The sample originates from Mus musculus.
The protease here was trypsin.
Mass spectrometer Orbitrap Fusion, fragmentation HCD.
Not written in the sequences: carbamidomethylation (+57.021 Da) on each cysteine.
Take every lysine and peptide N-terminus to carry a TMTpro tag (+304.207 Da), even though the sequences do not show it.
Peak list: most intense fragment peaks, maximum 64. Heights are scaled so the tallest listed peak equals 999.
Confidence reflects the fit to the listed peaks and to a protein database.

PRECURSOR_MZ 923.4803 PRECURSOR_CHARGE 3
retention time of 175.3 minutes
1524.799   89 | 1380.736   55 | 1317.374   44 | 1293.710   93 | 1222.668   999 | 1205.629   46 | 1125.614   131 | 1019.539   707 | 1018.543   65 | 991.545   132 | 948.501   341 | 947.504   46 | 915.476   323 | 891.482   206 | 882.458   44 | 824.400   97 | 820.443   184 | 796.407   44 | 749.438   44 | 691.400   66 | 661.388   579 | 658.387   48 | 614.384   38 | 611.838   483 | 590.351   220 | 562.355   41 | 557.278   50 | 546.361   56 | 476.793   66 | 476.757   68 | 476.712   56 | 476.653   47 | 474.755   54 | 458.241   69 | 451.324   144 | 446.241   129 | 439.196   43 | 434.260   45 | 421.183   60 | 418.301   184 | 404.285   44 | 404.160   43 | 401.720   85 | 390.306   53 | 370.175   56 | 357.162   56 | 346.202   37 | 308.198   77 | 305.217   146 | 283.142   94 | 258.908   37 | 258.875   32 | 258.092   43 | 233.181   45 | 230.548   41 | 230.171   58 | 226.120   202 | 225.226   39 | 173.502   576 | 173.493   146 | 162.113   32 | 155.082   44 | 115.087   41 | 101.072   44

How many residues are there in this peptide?
Residue count: 25.

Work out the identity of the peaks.
| m/z | ion |
|---|---|
| 446.241 | y4 |
| 658.387 | y6 +VL |
| 915.476 | y8 +PC |
| 458.241 | y8++ |
| 1125.614 | y10 +PL |
| 1222.668 | y11 +P |
| 611.838 | y11++ |
| 1293.710 | y12 +A |
| 1380.736 | y13 +S |
| 1524.799 | y15 +GS |
| 434.260 | b1 +E |
| 590.351 | b3 +GV |
| 691.400 | b4 +T |
| 820.443 | b5 +E |
| 891.482 | b6 +A |
| 948.501 | b7 +G |
| 1019.539 | b8 +A |
| 1205.629 | y11-NH3 |
| 562.355 | a3 |
| 991.545 | a8 |
| 226.120 | internal-PQ |
| 258.092 | internal-PC |
| 283.142 | internal-PQG |
| 308.198 | internal-PPL |
| 357.162 | internal-PCV |
| 370.175 | internal-PQGS |
| 557.278 | internal-PCVLS |
| 101.072 | imm. Q |
| 305.217 | cleaved tag |

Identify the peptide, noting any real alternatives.
* EGVTEAGAPQGSSAPPLPCVLSPSR (high, 99%)

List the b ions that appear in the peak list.
b1, b3, b4, b5, b6, b7 and b8.

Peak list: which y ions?
y4, y6, y8, y10, y11, y12, y13 and y15.

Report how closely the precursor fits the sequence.
Theoretical m/z 923.4785; mass error +2.0 ppm.